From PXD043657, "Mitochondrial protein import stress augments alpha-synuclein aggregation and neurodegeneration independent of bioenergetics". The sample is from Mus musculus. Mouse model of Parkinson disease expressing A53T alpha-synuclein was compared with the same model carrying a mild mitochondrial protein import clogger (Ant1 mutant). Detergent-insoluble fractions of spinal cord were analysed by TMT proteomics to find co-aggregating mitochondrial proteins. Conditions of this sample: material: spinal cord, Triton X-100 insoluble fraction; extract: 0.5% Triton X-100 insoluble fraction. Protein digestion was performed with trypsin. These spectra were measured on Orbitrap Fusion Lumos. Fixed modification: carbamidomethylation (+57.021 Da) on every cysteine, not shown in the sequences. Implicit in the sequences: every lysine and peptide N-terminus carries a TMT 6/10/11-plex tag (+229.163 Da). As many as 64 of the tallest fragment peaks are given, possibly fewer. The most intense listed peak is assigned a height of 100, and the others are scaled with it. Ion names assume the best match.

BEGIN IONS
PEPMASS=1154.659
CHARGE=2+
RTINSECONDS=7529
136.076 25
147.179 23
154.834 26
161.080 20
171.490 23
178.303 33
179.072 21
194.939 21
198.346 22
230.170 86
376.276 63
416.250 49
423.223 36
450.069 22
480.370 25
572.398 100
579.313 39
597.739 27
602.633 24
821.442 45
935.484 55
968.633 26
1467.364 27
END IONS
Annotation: imm. Y 136.08; cleaved tag 230.17; y1 376.28; b1 416.25; y3 572.40; b2 579.31; b4 821.44; b5 935.48
Ranking:
* WYLENVYPELTVPVK (confidence 0.90)
PTMs: only the fixed ones
Calculated monoisotopic mass: 2307.2921 Da
Source protein: Polypeptide N-acetylgalactosaminyltransferase 16 (Galnt16, Q9JJ61)
Protein positions: 414-428
Species: Mus musculus
Measured neutral mass: 2307.303 Da
Residues whose order the peaks leave open: L3-E4, V6-V12, P13-V14